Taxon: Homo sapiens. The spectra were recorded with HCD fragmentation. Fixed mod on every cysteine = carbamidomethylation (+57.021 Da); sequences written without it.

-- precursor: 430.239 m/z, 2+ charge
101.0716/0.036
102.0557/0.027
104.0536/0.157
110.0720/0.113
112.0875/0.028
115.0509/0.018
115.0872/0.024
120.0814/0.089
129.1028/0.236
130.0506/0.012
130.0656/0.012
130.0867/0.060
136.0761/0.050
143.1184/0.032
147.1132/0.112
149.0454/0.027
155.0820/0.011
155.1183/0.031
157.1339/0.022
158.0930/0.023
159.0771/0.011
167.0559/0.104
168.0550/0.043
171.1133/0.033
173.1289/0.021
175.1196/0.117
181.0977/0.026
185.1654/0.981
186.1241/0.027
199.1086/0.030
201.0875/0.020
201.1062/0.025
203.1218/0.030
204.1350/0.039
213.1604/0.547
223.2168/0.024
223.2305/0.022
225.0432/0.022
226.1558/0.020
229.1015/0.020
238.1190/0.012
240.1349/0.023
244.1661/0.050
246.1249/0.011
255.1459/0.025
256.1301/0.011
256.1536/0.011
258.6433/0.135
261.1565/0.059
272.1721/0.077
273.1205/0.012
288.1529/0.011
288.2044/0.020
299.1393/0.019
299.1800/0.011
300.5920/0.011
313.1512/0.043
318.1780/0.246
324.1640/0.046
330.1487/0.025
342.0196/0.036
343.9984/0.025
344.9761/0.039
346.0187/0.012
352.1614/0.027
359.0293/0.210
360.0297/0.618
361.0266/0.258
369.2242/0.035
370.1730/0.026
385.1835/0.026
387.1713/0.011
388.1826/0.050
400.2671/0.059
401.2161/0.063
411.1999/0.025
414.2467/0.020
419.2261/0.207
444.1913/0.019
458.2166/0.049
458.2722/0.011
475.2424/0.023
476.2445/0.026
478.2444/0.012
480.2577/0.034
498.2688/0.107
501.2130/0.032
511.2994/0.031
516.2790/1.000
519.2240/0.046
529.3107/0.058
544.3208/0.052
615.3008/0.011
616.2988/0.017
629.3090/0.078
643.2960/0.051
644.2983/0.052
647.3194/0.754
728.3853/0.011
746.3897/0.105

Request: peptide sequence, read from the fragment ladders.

For the precursor at m/z 430.239 in charge state 2+, the neutral mass is 858.463 Da.

y ladder from the C-terminus, baseline water + proton = 19.018:
y1 147.1132: +128.0954 = K
y2 204.1350: +57.0218 = G
y3 261.1565: +57.0215 = G
y4 318.1780: +57.0215 = G
y5 419.2261: +101.0481 = T
y6 516.2790: +97.0529 = P
y7 647.3194: +131.0404 = M
y8 746.3897: +99.0703 = V
MH+ exceeds the last y ion by 113.08, corresponding to L/I

For the matched peptide, LVMPTGGGK, the calculated mass is 858.463 Da. Telling L from I takes more than these masses.

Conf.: very strong
Peak annotations:
ion	m/z
y6	516.28
a2	185.17
y7	647.32
b2	213.16
y4	318.18
y1-H2O	129.10
y5	419.23
imm. M	104.05
y6++	258.64
y1	147.11
y6-H2O	498.27
y8	746.39
y7-H2O	629.31
y5-H2O	401.22
y1-NH3	130.09
y3	261.16
y7++	324.16
int PTGG	313.15
y2	204.14
int PT-CO	171.11
int PT	199.11
y2-H2O	186.12
int PTGGG	370.17
int PT-H2O	181.10
int MPT	330.15
int MP-CO	201.11
int MP	229.10
int GG	115.05
int PTG-H2O	238.12
int TGGG	273.12
y8-H2O	728.39
int PTG	256.13
int TG	159.08
int MPTG	387.17